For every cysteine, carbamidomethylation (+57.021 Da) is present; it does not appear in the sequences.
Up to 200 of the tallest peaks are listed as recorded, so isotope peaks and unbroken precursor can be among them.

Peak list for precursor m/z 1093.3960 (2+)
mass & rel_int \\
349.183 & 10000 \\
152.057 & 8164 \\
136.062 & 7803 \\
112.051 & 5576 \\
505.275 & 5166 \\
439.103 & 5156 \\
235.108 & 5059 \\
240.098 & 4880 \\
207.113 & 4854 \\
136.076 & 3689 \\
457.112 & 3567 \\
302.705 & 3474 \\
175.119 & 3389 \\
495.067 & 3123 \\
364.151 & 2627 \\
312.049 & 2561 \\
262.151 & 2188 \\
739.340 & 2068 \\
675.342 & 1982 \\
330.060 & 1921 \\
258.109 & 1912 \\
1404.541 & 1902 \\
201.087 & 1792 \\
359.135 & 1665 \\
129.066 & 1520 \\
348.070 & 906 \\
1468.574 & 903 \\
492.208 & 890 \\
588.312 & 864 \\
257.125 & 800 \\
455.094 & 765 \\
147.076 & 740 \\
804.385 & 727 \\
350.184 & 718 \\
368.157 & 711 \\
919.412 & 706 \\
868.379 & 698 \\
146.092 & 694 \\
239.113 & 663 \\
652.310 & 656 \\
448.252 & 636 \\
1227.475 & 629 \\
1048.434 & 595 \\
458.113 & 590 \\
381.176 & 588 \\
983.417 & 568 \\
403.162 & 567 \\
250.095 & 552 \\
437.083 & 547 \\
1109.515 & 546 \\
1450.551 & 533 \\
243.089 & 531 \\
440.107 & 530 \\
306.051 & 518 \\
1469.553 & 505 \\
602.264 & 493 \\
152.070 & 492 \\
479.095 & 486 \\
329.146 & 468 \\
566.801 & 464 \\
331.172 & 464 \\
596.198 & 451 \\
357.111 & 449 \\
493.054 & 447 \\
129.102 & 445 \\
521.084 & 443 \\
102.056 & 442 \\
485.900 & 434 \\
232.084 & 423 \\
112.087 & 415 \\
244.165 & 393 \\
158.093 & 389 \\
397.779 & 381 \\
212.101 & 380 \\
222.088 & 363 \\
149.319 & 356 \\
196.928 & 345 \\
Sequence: YAEQQGS[Phospho]DDEDESM[Oxidation]GVSSR (99%)
PTMs: phosphorylation on S7 and oxidation on M14; Error: -0.7 ppm; Explained intensity: 41%; Cleavages seen: 13 of 18; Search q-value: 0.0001; From protein: Casein kinase II subunit beta-1 (ckb-1, Q8TG12); Protein positions: 285-303; Organism: Neurospora crassa; Measured neutral mass: 2184.777 Da
Annotation:
imm E	102.056
imm R-NH3	112.087
imm Y	136.076
y1-NH3	158.093
y1	175.119
a2	207.113
b2	235.108
y2	262.151
internal AEQ	329.146
y3-H2O	331.172
y3	349.183
y3 iso1	350.184
b3	364.151
y4	448.252
b4	492.208
y5	505.275
y6-CH4SO	588.312
b5-H2O	602.264
y6	652.310
y7-CH4SO	675.342
y7	739.340
y8-CH4SO	804.385
y8	868.379
y9-CH4SO	919.412
y9	983.417
y11	1227.475

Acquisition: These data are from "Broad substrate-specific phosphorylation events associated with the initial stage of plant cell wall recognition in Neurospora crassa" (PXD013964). Sample source (organism): Neurospora crassa. The sample: strain: FGSC 2489; genotype: wild type; medium: Vogel's salts, pre-grown on 2% sucrose; treatment: glucomannodextrins; dose: 2 mM; time: 2 minute; extract: IMAC phosphopeptide enrichment. The proteins had been digested by trypsin. Acquisition instrument: Q Exactive.